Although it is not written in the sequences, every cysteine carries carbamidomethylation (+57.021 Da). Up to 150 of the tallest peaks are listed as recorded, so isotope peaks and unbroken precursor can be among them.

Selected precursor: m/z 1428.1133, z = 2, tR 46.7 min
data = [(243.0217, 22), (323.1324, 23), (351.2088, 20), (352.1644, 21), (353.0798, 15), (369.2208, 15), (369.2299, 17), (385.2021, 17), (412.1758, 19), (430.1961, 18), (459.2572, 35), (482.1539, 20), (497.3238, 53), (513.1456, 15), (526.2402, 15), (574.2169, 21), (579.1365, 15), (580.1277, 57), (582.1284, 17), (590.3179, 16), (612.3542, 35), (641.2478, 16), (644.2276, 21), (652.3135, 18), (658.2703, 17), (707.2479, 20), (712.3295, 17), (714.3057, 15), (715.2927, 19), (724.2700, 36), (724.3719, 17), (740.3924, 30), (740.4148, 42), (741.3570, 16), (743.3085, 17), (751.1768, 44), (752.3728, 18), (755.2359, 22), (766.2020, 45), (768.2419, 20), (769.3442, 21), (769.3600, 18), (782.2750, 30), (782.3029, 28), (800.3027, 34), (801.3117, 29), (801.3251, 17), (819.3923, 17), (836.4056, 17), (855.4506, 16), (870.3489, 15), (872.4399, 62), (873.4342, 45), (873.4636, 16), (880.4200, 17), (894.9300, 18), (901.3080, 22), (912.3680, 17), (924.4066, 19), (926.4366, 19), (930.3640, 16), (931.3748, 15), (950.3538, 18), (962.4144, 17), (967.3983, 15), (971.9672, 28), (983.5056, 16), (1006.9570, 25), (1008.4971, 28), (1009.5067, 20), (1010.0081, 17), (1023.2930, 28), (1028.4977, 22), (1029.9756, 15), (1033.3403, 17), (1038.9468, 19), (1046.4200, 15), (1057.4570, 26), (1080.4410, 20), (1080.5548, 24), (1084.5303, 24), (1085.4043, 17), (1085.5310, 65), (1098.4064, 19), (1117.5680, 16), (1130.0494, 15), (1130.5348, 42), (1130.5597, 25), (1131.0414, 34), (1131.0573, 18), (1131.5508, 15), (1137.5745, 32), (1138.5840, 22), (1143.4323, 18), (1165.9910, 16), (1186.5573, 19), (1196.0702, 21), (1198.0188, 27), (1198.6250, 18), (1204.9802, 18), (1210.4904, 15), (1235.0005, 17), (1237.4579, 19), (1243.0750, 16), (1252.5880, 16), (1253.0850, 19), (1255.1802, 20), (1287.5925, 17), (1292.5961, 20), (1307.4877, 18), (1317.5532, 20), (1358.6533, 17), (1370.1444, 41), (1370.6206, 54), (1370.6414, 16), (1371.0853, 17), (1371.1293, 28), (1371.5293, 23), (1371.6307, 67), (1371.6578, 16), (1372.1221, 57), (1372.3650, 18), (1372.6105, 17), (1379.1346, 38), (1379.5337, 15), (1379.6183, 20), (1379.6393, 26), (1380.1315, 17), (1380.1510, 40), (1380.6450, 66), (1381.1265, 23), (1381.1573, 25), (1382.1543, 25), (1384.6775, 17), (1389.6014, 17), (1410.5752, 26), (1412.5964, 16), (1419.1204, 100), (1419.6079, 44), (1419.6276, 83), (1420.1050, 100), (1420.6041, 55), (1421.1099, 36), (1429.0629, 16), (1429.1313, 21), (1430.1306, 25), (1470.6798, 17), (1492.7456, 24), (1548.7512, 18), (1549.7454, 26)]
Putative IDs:
1. QGS[+79.9663]DEWGGPAELGPGEAGPGWQDKPPR - 0.90
Mods: phosphorylation on S3; Theoretical neutral mass: 2854.2348 Da; Intensity explained: 24%; Backbone bonds with an ion: 10 of 26; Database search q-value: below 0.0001; From protein: Protein Smaug homolog 2 (SAMD4B, Q5PRF9); Taxon: Homo sapiens
Fragment ions:
369.2208 y3
497.3238 y4
740.3924 y6
983.5056 y8
1080.5548 y9
1137.5745 y10
1548.7512 y15
1008.4971 y20^2
1130.0494 y22^2
353.0798 b3
1307.4877 b12
1028.4977 y21-NH3^2
1243.0750 y24-H2O^2
579.1365 b5-H2O
580.1277 b5-NH3
766.2020 b6-NH3
967.3983 b10-H3PO4
1235.0005 b24-H2O^2
1379.1346 precursor-H3PO4^2
1419.1204 precursor-H2O^2
1130.5597 y22^2 isotope
1131.0573 y22^2 2nd isotope
1131.5508 y22^2 3rd isotope
1138.5840 y10 isotope
1379.6393 precursor-H3PO4^2 isotope
1380.1315 precursor-H3PO4^2 2nd isotope
1380.1510 precursor-H3PO4^2 2nd isotope
1380.6450 precursor-H3PO4^2 3rd isotope
1419.6276 precursor-H2O^2 isotope
1549.7454 y15 isotope

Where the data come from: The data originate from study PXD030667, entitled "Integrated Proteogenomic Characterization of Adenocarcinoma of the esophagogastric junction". This one is from Homo sapiens. Proteins were subjected to digestion with trypsin. Data acquired on autoflex.